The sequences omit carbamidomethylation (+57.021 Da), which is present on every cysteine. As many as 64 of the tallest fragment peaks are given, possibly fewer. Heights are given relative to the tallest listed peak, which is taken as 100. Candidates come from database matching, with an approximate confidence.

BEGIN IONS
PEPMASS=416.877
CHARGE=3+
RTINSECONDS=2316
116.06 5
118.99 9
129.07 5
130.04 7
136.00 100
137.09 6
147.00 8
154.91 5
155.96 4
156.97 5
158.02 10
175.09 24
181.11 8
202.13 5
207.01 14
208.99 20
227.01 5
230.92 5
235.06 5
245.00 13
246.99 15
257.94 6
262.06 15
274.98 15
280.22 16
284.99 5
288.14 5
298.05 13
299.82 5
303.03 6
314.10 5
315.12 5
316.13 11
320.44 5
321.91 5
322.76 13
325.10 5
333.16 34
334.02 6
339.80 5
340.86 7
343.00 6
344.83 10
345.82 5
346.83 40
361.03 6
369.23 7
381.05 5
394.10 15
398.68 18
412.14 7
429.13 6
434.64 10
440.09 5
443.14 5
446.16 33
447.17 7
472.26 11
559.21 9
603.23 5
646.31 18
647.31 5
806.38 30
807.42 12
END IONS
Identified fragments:
175.09 y1 +R
262.06 y2 +S
333.16 y3 +A
446.16 y4 +I
559.21 y5 +I
280.22 y5^2+
646.31 y6 +S
806.38 y7 +C
472.26 y8^2+ +H
235.06 b2 +YA
443.14 b4 +AH
603.23 b5 +C
158.02 y1-NH3
245.00 y2-NH3
316.13 y3-NH3
288.14 b3-H2O
207.01 a2
136.00 imm. Y
447.17 y4 M+1
647.31 y6 M+1
807.42 y7 M+1
Peptide call: YAAHCSIIASR (prob. 99%)
Chemical formula: C53H85N17O16S
Neutral mass: 1247.609 Da
Order not fixed by the main ion series: Y1-A2

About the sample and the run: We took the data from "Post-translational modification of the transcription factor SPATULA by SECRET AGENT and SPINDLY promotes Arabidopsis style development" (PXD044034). The sample was taken from Arabidopsis thaliana. Sample details: material: inflorescence. Proteins were subjected to digestion with trypsin. Spectra were acquired by HCD fragmentation; the instrument was Orbitrap Fusion. Fragment masses are of low resolution, good to about 0.5 m/z.